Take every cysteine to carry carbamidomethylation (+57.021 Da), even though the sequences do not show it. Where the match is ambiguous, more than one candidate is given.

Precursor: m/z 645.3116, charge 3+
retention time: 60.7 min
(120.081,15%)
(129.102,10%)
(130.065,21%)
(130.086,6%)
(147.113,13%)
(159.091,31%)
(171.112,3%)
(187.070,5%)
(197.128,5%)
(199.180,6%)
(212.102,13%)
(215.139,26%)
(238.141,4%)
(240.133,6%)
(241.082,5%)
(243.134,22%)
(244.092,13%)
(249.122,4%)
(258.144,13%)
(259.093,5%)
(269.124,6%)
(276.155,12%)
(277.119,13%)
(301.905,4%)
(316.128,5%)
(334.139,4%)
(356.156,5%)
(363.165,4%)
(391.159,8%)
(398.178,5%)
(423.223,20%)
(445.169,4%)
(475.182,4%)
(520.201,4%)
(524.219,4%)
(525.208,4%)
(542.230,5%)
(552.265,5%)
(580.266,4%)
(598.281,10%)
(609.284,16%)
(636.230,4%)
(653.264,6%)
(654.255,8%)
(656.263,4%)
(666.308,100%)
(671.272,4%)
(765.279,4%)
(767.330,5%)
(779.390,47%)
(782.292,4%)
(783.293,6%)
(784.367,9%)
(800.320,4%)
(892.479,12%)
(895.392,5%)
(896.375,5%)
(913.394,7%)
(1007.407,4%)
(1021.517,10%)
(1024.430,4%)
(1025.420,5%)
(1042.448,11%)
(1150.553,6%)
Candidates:
  IESGPNWEEILGGEFEK (confidence 99%)
Chemical formula: C87H128N20O30
Calculated mass: 1932.9105 Da
Precursor mass error: +1.3 ppm
Share of listed intensity explained: 82%
Order taken from the database: I1-E2, S3-N6
Annotation: F immonium = 120.081, y1-H2O = 129.102, y1-NH3 = 130.086, y1 = 147.113, W immonium = 159.091, internal-LG = 171.112, internal-GE = 187.070, internal-PN = 212.102, a2 = 215.139, internal-EE-H2O = 241.082, b2 = 243.134, internal-GGE = 244.092, internal-EF-CO = 249.122, y2-H2O = 258.144, internal-EE = 259.093, internal-GPN = 269.124, y2 = 276.155, internal-EF = 277.119, internal-WE = 316.128, internal-GEF = 334.139, internal-SGPN = 356.156, internal-GGEF = 391.159, y3 = 423.223, internal-WEE = 445.169, y4 = 552.265, b6-H2O = 580.266, b6 = 598.281, y5 = 609.284, internal-PNWEE = 656.263, y6 = 666.308, b7-NH3 = 767.330, y7 = 779.390, b7 = 784.367, y8 = 892.479, b8-H2O = 895.392, b8-NH3 = 896.375, b8 = 913.394, y9 = 1021.517, b9-H2O = 1024.430, b9-NH3 = 1025.420, b9 = 1042.448, y10 = 1150.553

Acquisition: The peptides come from proteins digested with trypsin. These are HCD spectra acquired on Q Exactive.